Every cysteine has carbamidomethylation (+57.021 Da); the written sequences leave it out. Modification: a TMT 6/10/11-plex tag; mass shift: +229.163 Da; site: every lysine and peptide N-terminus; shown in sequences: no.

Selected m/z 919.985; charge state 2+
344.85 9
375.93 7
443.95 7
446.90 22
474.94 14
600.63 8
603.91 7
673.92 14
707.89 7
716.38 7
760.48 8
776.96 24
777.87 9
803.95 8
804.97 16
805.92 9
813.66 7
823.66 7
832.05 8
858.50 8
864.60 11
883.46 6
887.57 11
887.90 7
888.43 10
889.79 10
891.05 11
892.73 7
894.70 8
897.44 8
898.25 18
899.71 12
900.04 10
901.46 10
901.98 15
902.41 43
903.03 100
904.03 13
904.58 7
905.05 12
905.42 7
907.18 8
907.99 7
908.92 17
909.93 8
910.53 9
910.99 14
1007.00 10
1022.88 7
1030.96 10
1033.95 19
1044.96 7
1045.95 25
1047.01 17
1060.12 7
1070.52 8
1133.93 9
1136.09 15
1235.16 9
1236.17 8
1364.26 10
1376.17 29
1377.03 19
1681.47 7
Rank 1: DVTEMMAQ[Deamidated]VEVK, probability 75%
Neutral mass: 1837.955 Da
Annotated peaks: [(375.93, "y1 +K"), (474.94, "y2 +V"), (603.91, "y3 +E"), (832.05, "y5 +Q[Deamidated]V"), (344.85, "b1 +D"), (443.95, "b2 +V"), (673.92, "b4 +TE"), (804.97, "b5 +M"), (1007.00, "b7 +MA"), (1136.09, "b8 +Q[Deamidated]"), (1235.16, "b9 +V"), (1364.26, "b10 +E"), (776.96, "a5"), (910.53, "precursor-H2O++"), (805.92, "b5 iso1"), (1236.17, "b9 iso1")]

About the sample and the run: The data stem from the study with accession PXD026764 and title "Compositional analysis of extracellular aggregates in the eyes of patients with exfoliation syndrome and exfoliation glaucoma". Source organism: Homo sapiens. Sample conditions: material: lens capsule; fraction: 21% acetonitrile elution step. Enzyme: trypsin. MS2 spectra: CID, acquired on Orbitrap Fusion. Fragment tolerance: 0.5 m/z.